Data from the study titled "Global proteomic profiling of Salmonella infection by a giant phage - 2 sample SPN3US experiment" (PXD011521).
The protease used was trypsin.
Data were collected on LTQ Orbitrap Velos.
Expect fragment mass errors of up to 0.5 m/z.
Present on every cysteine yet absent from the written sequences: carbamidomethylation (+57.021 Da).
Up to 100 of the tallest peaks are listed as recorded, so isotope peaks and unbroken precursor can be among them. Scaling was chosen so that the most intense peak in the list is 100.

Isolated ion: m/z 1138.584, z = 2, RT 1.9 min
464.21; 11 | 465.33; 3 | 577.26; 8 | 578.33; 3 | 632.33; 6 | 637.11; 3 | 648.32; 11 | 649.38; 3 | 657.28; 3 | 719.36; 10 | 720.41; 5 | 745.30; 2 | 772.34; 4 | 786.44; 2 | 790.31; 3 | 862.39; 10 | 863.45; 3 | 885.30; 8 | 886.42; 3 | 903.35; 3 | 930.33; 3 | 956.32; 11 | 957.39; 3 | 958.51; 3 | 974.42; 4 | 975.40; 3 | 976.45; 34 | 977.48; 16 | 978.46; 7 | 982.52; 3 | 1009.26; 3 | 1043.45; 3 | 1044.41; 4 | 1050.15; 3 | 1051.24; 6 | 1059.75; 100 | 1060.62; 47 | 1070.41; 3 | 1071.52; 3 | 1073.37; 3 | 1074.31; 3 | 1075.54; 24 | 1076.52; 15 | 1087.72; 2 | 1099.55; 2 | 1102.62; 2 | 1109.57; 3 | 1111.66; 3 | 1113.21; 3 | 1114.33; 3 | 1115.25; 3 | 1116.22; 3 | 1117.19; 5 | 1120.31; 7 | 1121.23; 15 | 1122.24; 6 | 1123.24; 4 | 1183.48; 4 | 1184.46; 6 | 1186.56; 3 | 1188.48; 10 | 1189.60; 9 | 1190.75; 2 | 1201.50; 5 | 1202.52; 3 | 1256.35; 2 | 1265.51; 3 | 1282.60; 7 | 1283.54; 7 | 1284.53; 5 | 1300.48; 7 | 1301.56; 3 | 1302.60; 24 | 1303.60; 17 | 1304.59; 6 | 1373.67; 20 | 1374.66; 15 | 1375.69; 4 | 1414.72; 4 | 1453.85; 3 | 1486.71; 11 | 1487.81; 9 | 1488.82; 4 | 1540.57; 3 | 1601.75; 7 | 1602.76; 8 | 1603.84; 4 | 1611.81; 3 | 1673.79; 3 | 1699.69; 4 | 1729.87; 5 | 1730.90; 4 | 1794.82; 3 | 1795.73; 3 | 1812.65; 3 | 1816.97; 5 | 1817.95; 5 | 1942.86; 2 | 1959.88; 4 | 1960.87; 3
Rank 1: GTPGFSGADLANLVNE(me)AALFAAR, probability 90%
Modifications: methylation on E16 | Chemical formula: C101H158N28O32 | Monoisotopic mass: 2275.1597 Da | Share of listed intensity explained: 71% | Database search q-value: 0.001 | Observed mass: 2275.153 Da | Order taken from the database: G1-T2, P3-G4, G7-A8, A21-R23
Identified fragments:
mz,ion
464.21,y4
465.33,y4 M+1
577.26,y5
578.33,y5 M+1
648.32,y6
649.38,y6 M+1
657.28,b8-18
719.36,y7
720.41,y7 M+1
772.34,b9-18
790.31,b9
862.39,y8
863.45,y8 M+1
885.30,b10-18
886.42,b10-18 M+1
903.35,b10
956.32,b11-18
957.39,b11-18 M+1
974.42,b11
975.40,b11 M+1
976.45,y9
977.48,y9 M+1
982.52,y19(2+)
1059.75,y21(2+)
1070.41,b12-18
1075.54,y10
1076.52,y10 M+1
1183.48,b13-18
1184.46,b13-17
1188.48,y11
1189.60,y11 M+1
1201.50,b13
1202.52,b13 M+1
1282.60,b14-18
1283.54,b14-17
1300.48,b14
1301.56,b14 M+1
1302.60,y12
1303.60,y12 M+1
1373.67,y13
1374.66,y13 M+1
1414.72,b15
1486.71,y14
1487.81,y14 M+1
1540.57,b16-17
1601.75,y15
1602.76,y15 M+1
1699.69,b18
1729.87,y17
1730.90,y17 M+1
1794.82,b19-18
1795.73,b19-17
1816.97,y18
1817.95,y18 M+1
1942.86,b20-17
1959.88,b20
1960.87,b20 M+1